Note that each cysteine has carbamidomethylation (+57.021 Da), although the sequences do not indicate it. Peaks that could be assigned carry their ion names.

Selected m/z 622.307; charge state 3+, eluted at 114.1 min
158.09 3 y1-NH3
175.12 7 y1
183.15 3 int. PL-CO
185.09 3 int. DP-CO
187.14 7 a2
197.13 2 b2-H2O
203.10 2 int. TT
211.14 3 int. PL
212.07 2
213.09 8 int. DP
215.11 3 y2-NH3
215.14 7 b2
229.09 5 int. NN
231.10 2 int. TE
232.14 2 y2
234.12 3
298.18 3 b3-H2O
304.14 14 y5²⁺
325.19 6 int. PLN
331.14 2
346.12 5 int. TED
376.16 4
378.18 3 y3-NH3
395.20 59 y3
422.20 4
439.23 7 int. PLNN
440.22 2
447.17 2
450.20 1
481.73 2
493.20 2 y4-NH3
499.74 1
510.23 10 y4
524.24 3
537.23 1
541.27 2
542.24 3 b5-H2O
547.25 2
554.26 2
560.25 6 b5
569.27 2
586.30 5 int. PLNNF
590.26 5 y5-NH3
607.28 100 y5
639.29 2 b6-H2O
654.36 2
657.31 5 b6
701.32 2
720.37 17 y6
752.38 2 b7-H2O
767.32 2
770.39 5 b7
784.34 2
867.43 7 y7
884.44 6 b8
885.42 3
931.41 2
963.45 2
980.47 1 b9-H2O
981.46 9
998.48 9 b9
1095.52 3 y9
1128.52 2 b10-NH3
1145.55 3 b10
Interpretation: ITTEDPLNNFIPDYGR
Est. probability: 0.99
Alternatives: none found
Chemical formula: C83H125N21O28
Cleavages seen: 12 of 15
Organism: Ruegeria pomeroyi
Residues the ladder does not order: I1-T2, T3-D5

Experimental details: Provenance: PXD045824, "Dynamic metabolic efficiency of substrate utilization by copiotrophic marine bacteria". Species listed for the study: Alteromonas macleodii and Ruegeria pomeroyi DSS-3. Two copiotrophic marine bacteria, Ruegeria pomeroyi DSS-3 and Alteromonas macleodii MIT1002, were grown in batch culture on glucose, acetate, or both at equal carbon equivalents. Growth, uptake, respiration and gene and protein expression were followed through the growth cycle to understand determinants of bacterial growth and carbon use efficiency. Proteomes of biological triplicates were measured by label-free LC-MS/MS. Experimental condition: strain: DSS-3; material: cells; medium: acetate. The protease here was trypsin. Instrument of acquisition: Orbitrap Fusion.